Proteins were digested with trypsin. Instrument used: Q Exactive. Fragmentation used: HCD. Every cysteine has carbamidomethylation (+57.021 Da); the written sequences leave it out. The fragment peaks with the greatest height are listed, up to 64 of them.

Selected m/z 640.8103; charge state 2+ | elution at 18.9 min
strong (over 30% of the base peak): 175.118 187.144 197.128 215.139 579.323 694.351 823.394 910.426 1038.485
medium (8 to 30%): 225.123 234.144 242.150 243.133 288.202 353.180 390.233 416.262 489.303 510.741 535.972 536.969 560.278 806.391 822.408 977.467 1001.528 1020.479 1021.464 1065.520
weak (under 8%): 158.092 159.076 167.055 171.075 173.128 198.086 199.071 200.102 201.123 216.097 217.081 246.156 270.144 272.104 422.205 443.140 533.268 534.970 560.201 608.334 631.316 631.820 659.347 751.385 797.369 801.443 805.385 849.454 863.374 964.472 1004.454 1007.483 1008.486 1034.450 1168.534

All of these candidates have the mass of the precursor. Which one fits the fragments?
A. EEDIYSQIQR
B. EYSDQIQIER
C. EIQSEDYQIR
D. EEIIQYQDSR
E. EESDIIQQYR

Best fit: C
The b and y ion matches total 2 for A, 2 for B, 9 for C, 1 for D and 1 for E.

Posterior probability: 99%
Peak identities: {"y1": 175.118, "y2": 288.202, "y3": 416.262, "y4": 579.323, "y5": 694.351, "y6": 823.394, "y7": 910.426, "y8": 1038.485, "b2": 243.133, "y1-NH3": 158.092, "y6-H2O": 805.385, "y8-H2O": 1020.479, "y8-NH3": 1021.464, "y8-H2O++": 510.741, "b2-H2O": 225.123, "b3-H2O": 353.180, "a2": 215.139, "QS-H2O internal": 198.086, "SE-H2O internal": 199.071, "QS internal": 216.097, "SE internal": 217.081, "IQ internal": 242.150}
Probably mixed in: TLTDNM[Oxidation]VVGVSK/2 at m/z 640.33, with y2 234.144, y4 390.233, y5 489.303, y8 849.454, y9 964.472, y10 1065.520